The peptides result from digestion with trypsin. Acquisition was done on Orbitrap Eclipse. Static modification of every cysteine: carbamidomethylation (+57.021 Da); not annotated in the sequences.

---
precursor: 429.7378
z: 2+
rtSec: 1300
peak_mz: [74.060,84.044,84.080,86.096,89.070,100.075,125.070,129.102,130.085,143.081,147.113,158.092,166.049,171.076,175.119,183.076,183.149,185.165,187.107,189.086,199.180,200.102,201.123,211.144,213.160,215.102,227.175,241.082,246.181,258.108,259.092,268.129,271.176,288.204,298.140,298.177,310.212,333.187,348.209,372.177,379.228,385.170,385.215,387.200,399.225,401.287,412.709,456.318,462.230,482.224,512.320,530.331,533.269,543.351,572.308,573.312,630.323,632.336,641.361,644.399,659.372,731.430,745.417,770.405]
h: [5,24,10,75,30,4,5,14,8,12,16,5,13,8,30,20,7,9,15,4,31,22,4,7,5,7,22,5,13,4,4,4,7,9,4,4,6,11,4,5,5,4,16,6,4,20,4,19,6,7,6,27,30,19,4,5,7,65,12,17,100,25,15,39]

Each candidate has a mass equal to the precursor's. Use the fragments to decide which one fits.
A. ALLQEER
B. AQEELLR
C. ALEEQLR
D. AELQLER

Option B: AQEELLR. A count of matched b and y ions gives 1 for A, 6 for B, 2 for C and 1 for D.

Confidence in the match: high, 99%
Interpreted peaks: 84.04 is Imm-E-H2O, 86.10 is Imm-L/I, 158.09 is y1-NH3, 175.12 is y1, 183.08 is b2-NH3, 199.18 is int. LL-CO, 200.10 is b2, 227.18 is int. LL, 241.08 is int. EE-H2O, 258.11 is int. QE, 259.09 is int. EE, 271.18 is y2-NH3, 288.20 is y2, 372.18 is int. EEL, 385.22 is y6-H2O^2, 401.29 is y3, 512.32 is y4-H2O, 530.33 is y4, 641.36 is y5-H2O, 659.37 is y5, 770.41 is y6-NH3